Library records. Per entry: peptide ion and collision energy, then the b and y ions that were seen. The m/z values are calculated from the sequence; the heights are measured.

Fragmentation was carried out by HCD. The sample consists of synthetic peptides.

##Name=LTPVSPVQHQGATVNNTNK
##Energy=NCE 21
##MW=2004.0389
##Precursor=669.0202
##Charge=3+
Mass & Relative & Annotation \\
147.113 & 4 & y1 \\
215.139 & 322 & b2 \\
312.192 & 4 & b3 \\
395.706 & 3 & y7++ \\
411.260 & 19 & b4 \\
498.292 & 14 & b5 \\
523.765 & 13 & y10++ \\
590.289 & 12 & y5 \\
592.294 & 87 & y11++ \\
608.328 & 13 & b12++ \\
656.324 & 7 & y12++ \\
689.358 & 8 & y6 \\
754.384 & 157 & y14++ \\
790.405 & 18 & y7 \\
797.900 & 386 & y15++ \\
847.434 & 70 & y16++ \\
861.442 & 4 & y8 \\
895.961 & 999 & y17++ \\
918.464 & 30 & y9 \\
946.485 & 10 & y18++ \\
1046.522 & 7 & y10 \\
1183.581 & 4 & y11 \\

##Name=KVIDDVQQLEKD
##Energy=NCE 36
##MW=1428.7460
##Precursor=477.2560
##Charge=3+
Mass & Relative & Annotation \\
134.045 & 60 & y1 \\
228.171 & 80 & b2 \\
252.637 & 13 & y4++ \\
262.140 & 644 & y2 \\
335.692 & 6 & b6++ \\
341.255 & 186 & b3 \\
391.182 & 227 & y3 \\
430.230 & 53 & y7++ \\
456.282 & 206 & b4 \\
504.266 & 224 & y4 \\
571.309 & 999 & b5 \\
632.325 & 114 & y5 \\
670.377 & 298 & b6 \\
760.384 & 36 & y6 \\
798.436 & 72 & b7 \\
926.494 & 31 & b8 \\

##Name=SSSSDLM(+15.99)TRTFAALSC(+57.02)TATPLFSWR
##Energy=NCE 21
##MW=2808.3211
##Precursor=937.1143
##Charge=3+
Mass & Relative & Annotation \\
175.119 & 103 & y1 \\
361.198 & 103 & y2 \\
448.230 & 201 & y3 \\
595.299 & 82 & y4 \\
619.803 & 78 & y10++ \\
663.319 & 116 & y11++ \\
686.314 & 332 & b13++ \\
742.856 & 485 & b14++ \\
786.372 & 370 & b15++ \\
805.436 & 999 & y6 \\
906.483 & 754 & y7 \\
914.956 & 163 & y16++ \\
916.911 & 189 & b17++ \\
952.430 & 196 & b18++ \\
977.520 & 401 & y8 \\
1002.954 & 304 & b19++ \\
1078.568 & 337 & y9 \\
1238.599 & 220 & y10 \\
1325.631 & 311 & y11 \\

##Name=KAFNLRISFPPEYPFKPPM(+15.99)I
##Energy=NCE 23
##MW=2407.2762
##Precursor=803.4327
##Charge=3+
Mass & Relative & Annotation \\
132.102 & 15 & y1 \\
200.139 & 31 & b2 \\
279.137 & 10 & y2 \\
376.190 & 30 & y3 \\
423.233 & 182 & y7++ \\
473.243 & 263 & y4 \\
504.765 & 77 & y8++ \\
539.314 & 121 & b9++ \\
587.840 & 296 & b10++ \\
601.338 & 28 & y5 \\
617.812 & 24 & y10++ \\
636.367 & 47 & b11++ \\
666.339 & 705 & y11++ \\
700.888 & 251 & b12++ \\
730.436 & 12 & b6 \\
748.406 & 23 & y6 \\
782.420 & 999 & b13++ \\
830.946 & 43 & b14++ \\
845.459 & 360 & y7 \\
904.480 & 26 & b15++ \\
917.982 & 21 & y15++ \\
930.552 & 22 & b8 \\
968.528 & 122 & b16++ \\
1008.522 & 88 & y8 \\
1017.054 & 14 & b17++ \\
1031.545 & 23 & y17++ \\
1077.620 & 286 & b9 \\
1105.079 & 80 & y18++ \\
1137.565 & 15 & y9 \\
1139.098 & 14 & b19++ \\
1140.598 & 123 & y19++ \\
1234.618 & 83 & y10 \\
1331.670 & 22 & y11 \\
1400.769 & 22 & b12 \\

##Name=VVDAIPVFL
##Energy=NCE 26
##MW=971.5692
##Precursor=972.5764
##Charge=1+
Mass & Relative & Annotation \\
199.144 & 18 & b2 \\
279.170 & 166 & y2 \\
314.171 & 57 & b3 \\
378.239 & 12 & y3 \\
385.208 & 389 & b4 \\
475.292 & 999 & y4 \\
498.292 & 187 & b5 \\
588.376 & 27 & y5 \\
595.345 & 30 & b6 \\
659.413 & 1 & y6 \\
694.413 & 24 & b7 \\
841.482 & 26 & b8 \\

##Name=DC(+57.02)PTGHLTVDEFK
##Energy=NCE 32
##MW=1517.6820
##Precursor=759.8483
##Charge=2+
Mass & Relative & Annotation \\
147.113 & 285 & y1 \\
276.065 & 422 & b2 \\
294.181 & 464 & y2 \\
423.224 & 104 & y3 \\
494.759 & 63 & y8++ \\
523.269 & 120 & y9++ \\
538.251 & 145 & y4 \\
573.793 & 136 & y10++ \\
622.320 & 999 & y11++ \\
637.319 & 120 & y5 \\
668.246 & 131 & b6 \\
702.335 & 370 & y12++ \\
738.367 & 353 & y6 \\
781.330 & 122 & b7 \\
851.451 & 276 & y7 \\
882.377 & 53 & b8 \\
981.446 & 98 & b9 \\
988.510 & 157 & y8 \\
1045.531 & 334 & y9 \\
1096.473 & 127 & b10 \\
1146.579 & 183 & y10 \\
1225.515 & 220 & b11 \\
1243.632 & 567 & y11 \\
1372.584 & 37 & b12 \\

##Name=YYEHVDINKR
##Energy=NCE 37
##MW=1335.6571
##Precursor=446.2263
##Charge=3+
Mass & Relative & Annotation \\
175.119 & 634 & y1 \\
265.674 & 45 & y4++ \\
297.121 & 8 & b4++ \\
303.214 & 173 & y2 \\
323.188 & 21 & y5++ \\
327.134 & 29 & b2 \\
372.722 & 29 & y6++ \\
404.169 & 4 & b6++ \\
417.257 & 363 & y3 \\
441.251 & 658 & y7++ \\
505.773 & 65 & y8++ \\
530.341 & 664 & y4 \\
587.304 & 62 & y9++ \\
593.235 & 20 & b4 \\
645.368 & 999 & y5 \\
692.304 & 5 & b5 \\
744.436 & 771 & y6 \\
807.331 & 15 & b6 \\
881.495 & 155 & y7 \\
1010.538 & 17 & y8 \\

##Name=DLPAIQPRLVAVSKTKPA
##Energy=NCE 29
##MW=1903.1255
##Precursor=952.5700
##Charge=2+
Mass & Relative & Annotation \\
187.108 & 208 & y2 \\
229.118 & 37 & b2 \\
315.203 & 113 & y3 \\
326.171 & 44 & b3 \\
397.208 & 102 & b4 \\
416.250 & 55 & y4 \\
510.292 & 67 & b5 \\
744.948 & 29 & b14++ \\
795.472 & 357 & b15++ \\
838.515 & 95 & y16++ \\
859.520 & 999 & b16++ \\
1273.763 & 88 & b12 \\
1360.795 & 58 & b13 \\
1488.890 & 67 & b14 \\
1589.937 & 37 & b15 \\

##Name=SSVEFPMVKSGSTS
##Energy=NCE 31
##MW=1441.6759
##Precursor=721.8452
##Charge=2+
Mass & Relative & Annotation \\
104.052 & 3 & immonium M \\
106.050 & 5 & y1 \\
175.071 & 52 & b2 \\
207.098 & 39 & y2 \\
274.140 & 103 & b3 \\
403.182 & 260 & b4 \\
438.183 & 6 & y5 \\
447.223 & 149 & y9++ \\
520.758 & 61 & y10++ \\
550.251 & 54 & b5 \\
566.278 & 212 & y6 \\
585.279 & 6 & y11++ \\
647.304 & 16 & b6 \\
665.346 & 108 & y7 \\
796.387 & 77 & y8 \\
877.412 & 16 & b8 \\
893.440 & 999 & y9 \\
1040.508 & 201 & y10 \\
1169.551 & 73 & y11 \\
1268.619 & 6 & y12 \\

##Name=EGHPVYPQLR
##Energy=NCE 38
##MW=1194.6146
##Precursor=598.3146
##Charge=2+
Mass & Relative & Annotation \\
175.119 & 234 & y1 \\
187.071 & 190 & b2 \\
324.130 & 353 & b3 \\
421.183 & 21 & b4 \\
436.753 & 40 & y7++ \\
505.283 & 32 & y8++ \\
513.314 & 192 & y4 \\
520.251 & 19 & b5 \\
676.378 & 179 & y5 \\
775.446 & 106 & y6 \\
872.499 & 999 & y7 \\